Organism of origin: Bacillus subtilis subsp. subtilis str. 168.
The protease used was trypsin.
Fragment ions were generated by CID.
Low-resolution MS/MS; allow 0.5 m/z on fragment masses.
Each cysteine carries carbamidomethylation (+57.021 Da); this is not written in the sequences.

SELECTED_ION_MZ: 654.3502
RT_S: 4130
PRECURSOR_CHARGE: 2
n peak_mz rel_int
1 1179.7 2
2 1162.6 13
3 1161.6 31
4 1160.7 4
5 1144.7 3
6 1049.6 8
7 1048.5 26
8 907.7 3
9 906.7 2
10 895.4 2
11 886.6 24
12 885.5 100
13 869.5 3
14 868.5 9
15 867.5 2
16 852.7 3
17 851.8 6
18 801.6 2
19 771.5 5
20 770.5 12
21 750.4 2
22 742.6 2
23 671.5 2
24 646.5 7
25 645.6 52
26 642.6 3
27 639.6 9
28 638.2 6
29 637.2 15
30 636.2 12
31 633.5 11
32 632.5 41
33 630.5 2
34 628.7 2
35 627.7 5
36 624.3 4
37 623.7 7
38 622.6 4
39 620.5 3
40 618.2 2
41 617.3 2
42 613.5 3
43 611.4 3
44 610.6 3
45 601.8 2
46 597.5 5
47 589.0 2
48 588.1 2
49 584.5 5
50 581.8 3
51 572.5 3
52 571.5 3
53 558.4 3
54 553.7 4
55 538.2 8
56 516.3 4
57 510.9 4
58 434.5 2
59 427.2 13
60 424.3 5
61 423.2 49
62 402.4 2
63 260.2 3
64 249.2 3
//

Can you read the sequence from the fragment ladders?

Precursor (2+) at m/z 654.3502: neutral mass 1306.686 Da.

Reading the y ions from the C-terminus, with water plus a proton (19.018) as the start:
y2 260.2: +241.2 = perhaps K/Q + L/I (order unknown)
y3 423.2: +163.0 = Y
y4 538.2: +115.0 = D
y6 750.4: +212.2 = perhaps D + P, or L/I + V (order unknown)
y7 906.7: +156.3 = R
Last y ion to MH+: 401.0 = a gap that this step does not resolve

Series: b; read from: N-terminus; start: a proton (1.007):
b? 558.4: +557.4 = a gap that this step does not resolve
b? 671.5: +113.1 = L/I
b? 770.5: +99.0 = V
b? 885.5: +115.0 = D
b? 1048.5: +163.0 = Y
b? 1161.6: +113.1 = L/I
Subtracting water and the last b ion from MH+: 128.1 = K/Q

These singly charged ions give only part of the sequence: [401.0]RLVDYL(K/Q). Leu and Ile weigh the same, so both are written L.

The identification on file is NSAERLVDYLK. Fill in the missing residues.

401.0 Da is NSAE, whose residues add up to 401.155.
The whole peptide comes to 1306.688 Da, against 1306.686 measured.

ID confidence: 99%
What each peak is: {"260.2": "y2", "423.2": "y3", "424.3": "y3 iso1", "538.2": "y4", "558.4": "b5", "645.6": "precursor-H2O^2+", "671.5": "b6", "750.4": "y6", "770.5": "b7", "771.5": "b7 iso1", "867.5": "b8-H2O", "868.5": "b8-NH3", "869.5": "b8-NH3 iso1", "885.5": "b8", "886.6": "b8 iso1", "906.7": "y7", "1048.5": "b9", "1049.6": "b9 iso1", "1161.6": "b10", "1162.6": "b10 iso1"}